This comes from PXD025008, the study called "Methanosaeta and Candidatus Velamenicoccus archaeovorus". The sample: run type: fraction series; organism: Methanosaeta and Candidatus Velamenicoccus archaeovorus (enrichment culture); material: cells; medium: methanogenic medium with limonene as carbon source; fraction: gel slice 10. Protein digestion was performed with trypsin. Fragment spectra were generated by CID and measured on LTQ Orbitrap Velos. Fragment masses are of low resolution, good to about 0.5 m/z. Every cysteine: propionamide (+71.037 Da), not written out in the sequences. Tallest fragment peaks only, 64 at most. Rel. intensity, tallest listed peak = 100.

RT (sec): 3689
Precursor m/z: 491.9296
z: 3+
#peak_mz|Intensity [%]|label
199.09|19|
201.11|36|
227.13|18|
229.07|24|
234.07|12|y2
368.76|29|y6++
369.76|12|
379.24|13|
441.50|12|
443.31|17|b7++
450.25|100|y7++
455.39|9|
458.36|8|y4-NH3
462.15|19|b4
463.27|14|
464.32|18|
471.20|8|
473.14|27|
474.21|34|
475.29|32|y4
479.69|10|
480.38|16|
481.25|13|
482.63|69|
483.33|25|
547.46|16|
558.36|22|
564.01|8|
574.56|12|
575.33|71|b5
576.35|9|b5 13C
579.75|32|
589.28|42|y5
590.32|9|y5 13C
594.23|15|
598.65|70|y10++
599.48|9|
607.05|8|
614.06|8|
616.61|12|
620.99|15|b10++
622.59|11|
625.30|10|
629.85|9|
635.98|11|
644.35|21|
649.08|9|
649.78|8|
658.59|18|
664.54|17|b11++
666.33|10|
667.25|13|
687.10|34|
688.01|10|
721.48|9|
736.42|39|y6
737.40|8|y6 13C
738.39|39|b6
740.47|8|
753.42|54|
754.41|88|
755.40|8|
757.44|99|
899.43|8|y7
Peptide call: YNIAIYFNQISK
Assignment confidence: 99%
Not ruled out: nothing close
Chemical formula: C70H104N16O19 | Monoisotopic mass: 1472.7664 Da | Precursor error: +0.4 ppm | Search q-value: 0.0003 | Precursor neutral mass: 1472.767 Da | Order not shown by the fragments: Y1-N2, I3-A4, Q9-I10